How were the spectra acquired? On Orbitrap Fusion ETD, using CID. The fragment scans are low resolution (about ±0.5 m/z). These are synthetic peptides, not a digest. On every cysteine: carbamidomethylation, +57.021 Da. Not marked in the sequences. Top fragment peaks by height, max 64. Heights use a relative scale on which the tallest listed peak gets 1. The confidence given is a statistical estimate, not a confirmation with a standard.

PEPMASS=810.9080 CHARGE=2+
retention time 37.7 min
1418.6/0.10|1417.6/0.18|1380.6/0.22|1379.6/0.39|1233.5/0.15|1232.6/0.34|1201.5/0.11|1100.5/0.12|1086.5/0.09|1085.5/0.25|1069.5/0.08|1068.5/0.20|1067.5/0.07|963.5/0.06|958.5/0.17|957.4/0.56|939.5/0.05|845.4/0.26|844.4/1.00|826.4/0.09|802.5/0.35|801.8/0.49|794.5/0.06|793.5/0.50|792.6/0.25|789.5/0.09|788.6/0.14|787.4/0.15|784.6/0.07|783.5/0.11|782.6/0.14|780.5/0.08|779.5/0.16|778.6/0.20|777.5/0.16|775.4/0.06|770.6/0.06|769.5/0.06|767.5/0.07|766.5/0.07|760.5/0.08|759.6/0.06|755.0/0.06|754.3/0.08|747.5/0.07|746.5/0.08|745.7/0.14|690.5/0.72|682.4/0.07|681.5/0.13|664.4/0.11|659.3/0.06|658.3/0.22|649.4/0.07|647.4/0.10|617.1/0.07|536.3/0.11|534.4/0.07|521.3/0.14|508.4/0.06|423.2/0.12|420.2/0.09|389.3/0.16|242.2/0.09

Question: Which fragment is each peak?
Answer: 420.2 is y(4) | 521.3 is y(5) +T | 658.3 is y(6) +H | 787.4 is y(7) +E | 844.4 is y(8) +G | 957.4 is y(9) +I | 1085.5 is y(10) +Q | 1232.6 is y(11) +F | 617.1 is y(11) 2+ | 1379.6 is y(12) +F | 690.5 is y(12) 2+ | 754.3 is y(13) 2+ +Q | 242.2 is b(2) +LQ | 389.3 is b(3) +F | 536.3 is b(4) +F | 664.4 is b(5) +Q | 777.5 is b(6) +I | 963.5 is b(8) +GE | 1100.5 is b(9) +H | 1201.5 is b(10) +T | 1417.6 is b(12) +SE | 769.5 is y(7)-H2O | 826.4 is y(8)-H2O | 939.5 is y(9)-H2O | 1067.5 is y(10)-H2O | 1068.5 is y(10)-NH3 | 534.4 is y(10)-H2O 2+ | 681.5 is y(12)-H2O 2+ | 647.4 is b(5)-NH3 | 759.6 is b(6)-H2O | 760.5 is b(6)-NH3 | 508.4 is a(4) | 801.8 is precursor-H2O 2+ | 659.3 is y(6) 13C | 845.4 is y(8) 13C | 958.5 is y(9) 13C | 1069.5 is y(10)-NH3 13C | 1086.5 is y(10) 13C | 1233.5 is y(11) 13C | 1380.6 is y(12) 13C | 1418.6 is b(12) 13C

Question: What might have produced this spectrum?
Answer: LQFFQIGEHTSEGK [0.99]

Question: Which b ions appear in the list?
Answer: b2, b3, b4, b5, b6, b8, b9, b10 and b12.

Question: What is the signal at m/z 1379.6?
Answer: m/z 1379.6, ion y(12), the last 12 residues (FFQIGEHTSEGK), charge 1+.